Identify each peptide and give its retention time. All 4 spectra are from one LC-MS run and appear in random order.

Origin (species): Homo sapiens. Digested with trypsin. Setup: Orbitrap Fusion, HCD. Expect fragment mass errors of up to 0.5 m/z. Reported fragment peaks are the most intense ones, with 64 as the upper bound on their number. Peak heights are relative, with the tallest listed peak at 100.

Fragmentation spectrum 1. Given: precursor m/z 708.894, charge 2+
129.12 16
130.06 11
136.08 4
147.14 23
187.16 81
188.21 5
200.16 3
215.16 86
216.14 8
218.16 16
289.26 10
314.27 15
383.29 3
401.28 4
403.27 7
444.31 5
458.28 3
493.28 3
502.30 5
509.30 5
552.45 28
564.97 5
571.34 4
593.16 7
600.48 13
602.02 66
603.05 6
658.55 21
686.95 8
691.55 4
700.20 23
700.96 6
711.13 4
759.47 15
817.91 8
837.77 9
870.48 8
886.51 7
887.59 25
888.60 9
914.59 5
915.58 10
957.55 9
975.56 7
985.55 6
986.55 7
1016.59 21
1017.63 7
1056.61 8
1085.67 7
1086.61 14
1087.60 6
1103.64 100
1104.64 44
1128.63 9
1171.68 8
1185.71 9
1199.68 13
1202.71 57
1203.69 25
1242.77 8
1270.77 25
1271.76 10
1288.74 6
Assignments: 147.14 (y1); 218.16 (y2); 289.26 (y3); 403.27 (y4); 887.59 (y8); 444.31 (y8^2+); 1016.59 (y9); 1103.64 (y10); 552.45 (y10^2+); 1202.71 (y11); 602.02 (y11^2+); 215.16 (b2); 314.27 (b3); 401.28 (b4); 915.58 (b8); 458.28 (b8^2+); 1128.63 (b10); 1199.68 (b11); 600.48 (b11^2+); 1270.77 (b12); 129.12 (y1-18); 200.16 (y2-18); 870.48 (y8-17); 1085.67 (y10-18); 1086.61 (y10-17); 1185.71 (y11-17); 383.29 (b4-18); 187.16 (a2); 986.55 (a9); 1171.68 (a11); 1242.77 (a12); 658.55 (y6 or y12^2+); 759.47 (y7 or b7); 700.20 (parent-18^2+); 888.60 (y8 isotope); 1017.63 (y9 isotope); 1087.60 (y10-17 isotope); 1104.64 (y10 isotope); 1203.69 (y11 isotope); 1271.76 (b12 isotope)
Top hit: TLVSEQTRVNAAK
Estimated probability: 0.99
Other candidates: -
tR = 43.6 min

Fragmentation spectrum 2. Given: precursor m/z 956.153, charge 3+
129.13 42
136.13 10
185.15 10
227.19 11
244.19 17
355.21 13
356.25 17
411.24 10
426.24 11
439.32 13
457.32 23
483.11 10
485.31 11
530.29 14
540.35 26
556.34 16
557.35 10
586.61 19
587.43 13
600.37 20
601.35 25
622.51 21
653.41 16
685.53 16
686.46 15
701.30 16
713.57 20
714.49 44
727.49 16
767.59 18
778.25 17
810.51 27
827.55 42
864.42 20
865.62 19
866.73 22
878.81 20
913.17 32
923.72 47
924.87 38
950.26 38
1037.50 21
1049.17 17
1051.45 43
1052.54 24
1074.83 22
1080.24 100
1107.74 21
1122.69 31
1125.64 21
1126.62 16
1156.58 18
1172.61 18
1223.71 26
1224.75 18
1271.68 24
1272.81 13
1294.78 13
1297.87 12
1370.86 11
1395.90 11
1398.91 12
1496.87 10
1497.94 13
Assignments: 244.19 (y2); 411.24 (y3); 483.11 (y8^2+); 1051.45 (y9); 1122.69 (y10); 1223.71 (y11); 1294.78 (y12); 1395.90 (y13); 1496.87 (y14); 457.32 (b4); 556.34 (b5); 685.53 (b6); 1172.61 (b11); 1271.68 (b12); 1370.86 (b13); 129.13 (y1-18); 227.19 (y2-17); 540.35 (y5-98); 653.41 (y6-98); 767.59 (y7-98); 1125.64 (y11-98); 1497.94 (y15-98); 827.55 (y17-98^2+); 439.32 (b4-18); 727.49 (b14-18^2+); 923.72 (parent-98^3+); 950.26 (parent-18^3+); 1052.54 (y9 isotope); 1126.62 (y11-98 isotope); 1224.75 (y11 isotope); 1272.81 (b12 isotope)
Top hit: AEKQVETEEAGVVTTATASVNLKVS[Phospho]PK
Estimated probability: 0.98
Other candidates: -
tR = 57.5 min

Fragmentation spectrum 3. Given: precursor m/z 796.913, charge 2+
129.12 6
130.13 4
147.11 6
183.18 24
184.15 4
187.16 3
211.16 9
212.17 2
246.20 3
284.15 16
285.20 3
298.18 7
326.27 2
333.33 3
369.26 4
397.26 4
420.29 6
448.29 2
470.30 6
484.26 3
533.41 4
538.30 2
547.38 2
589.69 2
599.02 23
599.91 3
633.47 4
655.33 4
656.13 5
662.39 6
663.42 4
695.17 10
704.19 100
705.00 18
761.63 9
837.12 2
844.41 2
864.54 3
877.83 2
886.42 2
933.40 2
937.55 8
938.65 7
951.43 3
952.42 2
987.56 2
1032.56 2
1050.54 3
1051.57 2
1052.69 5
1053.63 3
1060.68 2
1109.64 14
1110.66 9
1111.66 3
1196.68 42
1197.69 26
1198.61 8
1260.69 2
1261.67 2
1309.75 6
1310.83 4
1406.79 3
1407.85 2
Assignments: 147.11 (y1); 246.20 (y2); 333.33 (y3); 420.29 (y4); 533.41 (y5); 662.39 (y6); 937.55 (y8); 1052.69 (y9); 1109.64 (y10); 1196.68 (y11); 599.02 (y11^2+); 1309.75 (y12); 1406.79 (y13); 704.19 (y13^2+); 761.63 (y14^2+); 187.16 (b2); 284.15 (b3); 397.26 (b4); 484.26 (b5); 1260.69 (b12); 129.12 (y1-18); 695.17 (y13-18^2+); 369.26 (a4); 1032.56 (a10); 663.42 (y6 isotope); 1053.63 (y9 isotope); 1110.66 (y10 isotope); 1197.69 (y11 isotope); 1310.83 (y12 isotope); 1407.85 (y13 isotope)
Top hit: ADPISGDFKEISSVK
Estimated probability: 0.99
Other candidates: -
tR = 50.9 min

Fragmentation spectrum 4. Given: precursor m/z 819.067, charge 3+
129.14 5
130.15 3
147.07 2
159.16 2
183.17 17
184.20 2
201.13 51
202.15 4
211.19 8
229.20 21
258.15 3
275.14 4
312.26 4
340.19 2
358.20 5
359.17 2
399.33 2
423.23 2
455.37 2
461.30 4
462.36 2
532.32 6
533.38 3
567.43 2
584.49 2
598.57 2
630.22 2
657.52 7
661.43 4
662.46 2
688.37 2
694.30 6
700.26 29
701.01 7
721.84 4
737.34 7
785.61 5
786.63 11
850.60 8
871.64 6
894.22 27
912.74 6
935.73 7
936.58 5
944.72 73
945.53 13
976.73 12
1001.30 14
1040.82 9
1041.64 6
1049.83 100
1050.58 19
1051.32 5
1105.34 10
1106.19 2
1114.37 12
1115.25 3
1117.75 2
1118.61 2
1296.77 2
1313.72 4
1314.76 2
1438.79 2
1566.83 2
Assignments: 147.07 (y1); 275.14 (y2); 461.30 (y3); 532.32 (y4); 661.43 (y5); 1313.72 (y10); 657.52 (y10^2+); 721.84 (y11^2+); 786.63 (y12^2+); 850.60 (y13^2+); 894.22 (y14^2+); 944.72 (y15^2+); 630.22 (y15^3+); 1001.30 (y16^2+); 1049.83 (y17^2+); 700.26 (y17^3+); 1114.37 (y18^2+); 229.20 (b2); 358.20 (b3); 455.37 (b4); 129.14 (y1-18); 258.15 (y2-17); 211.19 (b2-18); 340.19 (b3-18); 201.13 (a2); 1040.82 (y17-18^2+ or y17-17^2+); 1105.34 (y18-18^2+ or y18-17^2+); 159.16 (immonium W); 359.17 (b3 isotope); 533.38 (y4 isotope); 1314.76 (y10 isotope)
Top hit: DLEPITSQEEPVRYHEAWQK
Estimated probability: 0.99
Other candidates: -
tR = 65.8 min